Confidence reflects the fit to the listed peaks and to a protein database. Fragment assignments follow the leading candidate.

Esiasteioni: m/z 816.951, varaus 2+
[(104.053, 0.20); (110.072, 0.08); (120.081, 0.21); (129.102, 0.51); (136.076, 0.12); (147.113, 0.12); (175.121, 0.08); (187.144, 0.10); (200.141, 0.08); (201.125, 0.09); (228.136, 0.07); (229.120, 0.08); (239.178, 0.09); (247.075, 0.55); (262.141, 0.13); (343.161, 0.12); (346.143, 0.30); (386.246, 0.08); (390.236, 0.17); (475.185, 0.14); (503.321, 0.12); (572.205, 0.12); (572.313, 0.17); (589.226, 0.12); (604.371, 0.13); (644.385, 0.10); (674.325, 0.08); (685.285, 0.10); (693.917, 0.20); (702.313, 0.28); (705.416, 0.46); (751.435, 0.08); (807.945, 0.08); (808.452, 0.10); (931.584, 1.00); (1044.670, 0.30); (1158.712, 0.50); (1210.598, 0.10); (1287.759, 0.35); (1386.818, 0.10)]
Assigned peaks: y1 +K (147.11) | y2 +D (262.14) | y3 +K (390.24) | y4 +L (503.32) | y5 +T (604.37) | y6 +T (705.42) | y8 +II (931.58) | y9 +L (1044.67) | y10 +N (1158.71) | y11 +E (1287.76) | y11(2+) (644.39) | y12 +V (1386.82) | y12(2+) (693.92) | y13(2+) +D (751.44) | b2 +MD (247.08) | b3 +V (346.14) | b4 +E (475.19) | b5 +N (589.23) | b6 +L (702.31) | y1-H2O (129.10) | b5-NH3 (572.21) | b6-NH3 (685.29) | a6 (674.33) | parent-H2O(2+) (807.95) | int NL-CO (200.14) | int VE-CO (201.13) | int NL (228.14) | int VE (229.12) | int VEN (343.16) | Imm-M (104.05) | parent-H2O(2+) 13C (808.45)
Call: MDVENLIITTLKDK
Probability: 0.99
Elemental formula: C71H125N17O24S
Theoretical neutral mass: 1631.8804 Da
Matched intensity: 87%
Bonds covered: 12 of 13
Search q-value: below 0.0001
Organism: Methanococcus maripaludis
Order not fixed by the main ion series: none

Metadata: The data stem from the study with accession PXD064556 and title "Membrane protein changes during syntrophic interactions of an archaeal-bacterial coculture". Species in the dataset: Nitratidesulfovibrio vulgaris str. Hildenborough and Methanococcus maripaludis S2. Recorded for this sample: treatment: monoculture; material: whole cells; medium: CCMA medium, anaerobic, 37 °C; time: stationary phase. The digest was prepared with trypsin. Precursors were fragmented using HCD; instrument: Orbitrap Exploris 480.